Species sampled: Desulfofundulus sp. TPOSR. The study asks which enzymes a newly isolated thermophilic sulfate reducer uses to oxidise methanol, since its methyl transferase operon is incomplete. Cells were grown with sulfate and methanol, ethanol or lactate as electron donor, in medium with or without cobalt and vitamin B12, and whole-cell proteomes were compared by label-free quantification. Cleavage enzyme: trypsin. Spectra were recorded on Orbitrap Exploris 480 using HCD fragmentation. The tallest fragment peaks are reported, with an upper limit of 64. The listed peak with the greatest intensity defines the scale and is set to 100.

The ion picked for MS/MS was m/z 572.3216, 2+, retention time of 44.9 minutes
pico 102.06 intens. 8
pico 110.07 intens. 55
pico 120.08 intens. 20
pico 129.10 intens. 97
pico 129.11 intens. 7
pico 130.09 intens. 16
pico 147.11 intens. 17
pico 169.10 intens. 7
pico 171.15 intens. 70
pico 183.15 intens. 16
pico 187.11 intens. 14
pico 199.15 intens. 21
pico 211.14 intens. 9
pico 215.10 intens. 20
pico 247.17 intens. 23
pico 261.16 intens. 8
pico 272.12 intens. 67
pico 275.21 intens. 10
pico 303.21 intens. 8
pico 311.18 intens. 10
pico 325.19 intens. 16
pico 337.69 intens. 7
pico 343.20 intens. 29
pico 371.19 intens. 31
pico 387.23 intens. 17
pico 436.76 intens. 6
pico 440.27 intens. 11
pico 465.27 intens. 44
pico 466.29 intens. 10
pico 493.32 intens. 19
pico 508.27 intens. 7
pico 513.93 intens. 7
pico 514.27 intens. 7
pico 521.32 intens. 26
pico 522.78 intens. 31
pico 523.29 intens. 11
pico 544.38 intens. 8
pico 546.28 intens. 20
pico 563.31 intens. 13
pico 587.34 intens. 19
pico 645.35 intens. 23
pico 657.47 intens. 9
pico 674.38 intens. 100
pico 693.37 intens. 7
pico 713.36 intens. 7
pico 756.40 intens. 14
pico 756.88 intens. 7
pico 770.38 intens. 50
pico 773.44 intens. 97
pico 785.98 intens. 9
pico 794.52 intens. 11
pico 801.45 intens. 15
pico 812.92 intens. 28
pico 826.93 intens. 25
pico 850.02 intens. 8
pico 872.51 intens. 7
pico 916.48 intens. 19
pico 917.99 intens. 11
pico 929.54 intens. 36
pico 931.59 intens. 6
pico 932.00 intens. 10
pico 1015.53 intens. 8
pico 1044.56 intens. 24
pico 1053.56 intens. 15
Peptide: VDGVVSFHRK - almost certain
Mods: none | Calculated mass: 1142.6196 Da | Precursor error: +7.9 ppm | Backbone bonds with an ion: 9 of 9 | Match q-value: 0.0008 | Protein match: Large ribosomal subunit protein bL27 (rpmA, A0A1M6FIC6) | Termini: one end was not made by the enzyme
Marked peaks:
- 674.38: y5
- 129.10: y1-18
- 773.44: y6
- 171.15: internal VV-28
- 272.12: b3
- 110.07: imm. H
- 465.27: y8^2+
- 929.54: y8
- 371.19: b4
- 522.78: y9^2+
- 343.20: a4
- 1044.56: y9
- 199.15: internal VV
- 215.10: b2
- 120.08: imm. F
- 587.34: y4
- 147.11: y1
- 387.23: y6^2+
- 130.09: y1-17
- 187.11: a2
- 563.31: precursor-18^2+
- 440.27: y3
- 303.21: y2
- 872.51: y7
- 337.69: y5^2+
- 129.11: imm. R
- 514.27: y9-17^2+
- 436.76: y7^2+